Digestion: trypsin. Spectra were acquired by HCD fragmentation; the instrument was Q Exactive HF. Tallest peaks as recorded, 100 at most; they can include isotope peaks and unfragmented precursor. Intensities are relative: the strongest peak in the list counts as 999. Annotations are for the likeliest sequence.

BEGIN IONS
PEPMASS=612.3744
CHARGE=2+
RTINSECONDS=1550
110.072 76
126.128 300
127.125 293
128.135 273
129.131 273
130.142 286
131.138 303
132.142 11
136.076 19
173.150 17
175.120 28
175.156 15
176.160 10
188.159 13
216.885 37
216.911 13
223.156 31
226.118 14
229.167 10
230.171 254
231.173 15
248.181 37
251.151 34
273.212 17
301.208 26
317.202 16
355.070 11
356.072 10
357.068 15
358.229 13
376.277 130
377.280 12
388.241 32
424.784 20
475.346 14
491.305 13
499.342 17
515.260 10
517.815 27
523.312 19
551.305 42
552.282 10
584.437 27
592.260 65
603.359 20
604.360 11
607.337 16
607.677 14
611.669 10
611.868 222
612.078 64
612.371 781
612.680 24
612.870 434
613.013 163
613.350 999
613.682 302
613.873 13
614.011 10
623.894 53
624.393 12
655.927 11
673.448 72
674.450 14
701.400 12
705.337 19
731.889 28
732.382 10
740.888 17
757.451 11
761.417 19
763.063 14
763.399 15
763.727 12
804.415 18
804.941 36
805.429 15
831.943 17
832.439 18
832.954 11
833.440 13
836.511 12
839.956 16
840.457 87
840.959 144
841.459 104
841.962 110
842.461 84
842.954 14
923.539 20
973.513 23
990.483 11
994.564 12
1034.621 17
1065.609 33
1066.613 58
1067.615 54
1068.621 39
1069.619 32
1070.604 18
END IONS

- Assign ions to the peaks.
    376.277 y1
  475.346 y2
  673.448 y4
  836.511 y5
  923.539 y6
  301.208 b1
  388.241 b2
  551.305 b3
  273.212 a1
  523.312 a3
  136.076 immonium Y
  230.171 cleaved tag
  126.128 tag reporter
  127.125 tag reporter
  128.135 tag reporter
  129.131 tag reporter
  130.142 tag reporter
  131.138 tag reporter
  132.142 tag reporter 13C
  231.173 cleaved tag 13C
  377.280 y1 13C
  674.450 y4 13C

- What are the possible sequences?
  (tmt)-ASYPTVK(tmt) (confident, 99%)
Further peaks fit a co-eluting peptide: (tmt)-SC(cam)DLVGEK(tmt)DK(tmt), 3+, precursor 613.35. Ions: y2 491.305, b3 592.260, b5 804.415, b7 990.483, y5 1034.621